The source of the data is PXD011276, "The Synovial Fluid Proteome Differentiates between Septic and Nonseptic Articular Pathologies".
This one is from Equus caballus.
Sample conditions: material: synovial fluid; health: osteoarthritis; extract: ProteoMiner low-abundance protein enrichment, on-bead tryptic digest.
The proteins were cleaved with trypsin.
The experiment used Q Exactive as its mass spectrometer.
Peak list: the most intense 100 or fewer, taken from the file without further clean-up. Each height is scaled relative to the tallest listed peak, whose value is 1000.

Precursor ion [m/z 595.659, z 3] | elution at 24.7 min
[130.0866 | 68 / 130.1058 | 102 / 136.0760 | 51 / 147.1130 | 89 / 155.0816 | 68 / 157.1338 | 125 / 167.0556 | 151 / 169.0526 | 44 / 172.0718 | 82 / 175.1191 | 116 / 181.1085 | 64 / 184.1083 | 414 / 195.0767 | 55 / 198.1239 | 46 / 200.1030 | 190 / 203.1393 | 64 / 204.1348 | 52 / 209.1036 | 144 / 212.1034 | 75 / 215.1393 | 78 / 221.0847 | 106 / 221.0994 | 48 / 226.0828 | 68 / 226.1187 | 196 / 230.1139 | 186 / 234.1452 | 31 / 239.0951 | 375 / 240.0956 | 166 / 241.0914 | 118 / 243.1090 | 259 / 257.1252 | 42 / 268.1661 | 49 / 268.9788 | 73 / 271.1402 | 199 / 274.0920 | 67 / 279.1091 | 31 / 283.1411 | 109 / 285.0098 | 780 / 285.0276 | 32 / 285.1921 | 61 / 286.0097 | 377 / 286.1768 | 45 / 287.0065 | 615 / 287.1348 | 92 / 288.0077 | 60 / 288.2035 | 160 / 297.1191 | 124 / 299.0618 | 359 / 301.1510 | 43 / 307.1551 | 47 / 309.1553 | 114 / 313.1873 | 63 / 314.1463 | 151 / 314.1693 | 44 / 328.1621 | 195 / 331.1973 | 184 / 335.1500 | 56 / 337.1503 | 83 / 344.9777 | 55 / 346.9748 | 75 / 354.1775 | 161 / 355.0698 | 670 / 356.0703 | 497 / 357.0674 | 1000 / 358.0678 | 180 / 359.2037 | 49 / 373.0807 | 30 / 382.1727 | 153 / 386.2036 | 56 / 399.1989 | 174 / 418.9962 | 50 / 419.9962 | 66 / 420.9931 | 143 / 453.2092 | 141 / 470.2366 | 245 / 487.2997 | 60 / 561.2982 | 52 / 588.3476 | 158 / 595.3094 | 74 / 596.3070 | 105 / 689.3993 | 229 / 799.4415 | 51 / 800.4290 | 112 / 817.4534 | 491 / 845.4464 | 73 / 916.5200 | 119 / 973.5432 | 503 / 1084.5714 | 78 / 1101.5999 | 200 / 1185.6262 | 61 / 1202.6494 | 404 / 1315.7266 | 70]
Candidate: [Carbamidomethyl]-VNGAAITQGVQTTRPSK (more likely than not, 70%)
Matched peaks: 130.0866 y(1)-NH3, 147.1130 y(1), 200.1030 internal GAA, 234.1452 y(2), 243.1090 internal NGA, 268.1661 internal AIT-H2O, 271.1402 b(2), 286.1768 internal AIT, 287.1348 internal TQG, 313.1873 y(3)-H2O, 314.1463 internal NGAA, 314.1693 y(3)-NH3, 328.1621 b(3), 331.1973 y(3), 359.2037 internal TTR, 382.1727 b(4)-NH3, 386.2036 internal TQGV, 399.1989 b(4), 453.2092 b(5)-NH3, 470.2366 b(5), 487.2997 y(4), 588.3476 y(5), 689.3993 y(6), 799.4415 y(7)-H2O, 800.4290 y(7)-NH3, 817.4534 y(7), 916.5200 y(8), 973.5432 y(9), 1084.5714 y(10)-NH3, 1101.5999 y(10), 1185.6262 y(11)-NH3, 1202.6494 y(11), 1315.7266 y(12)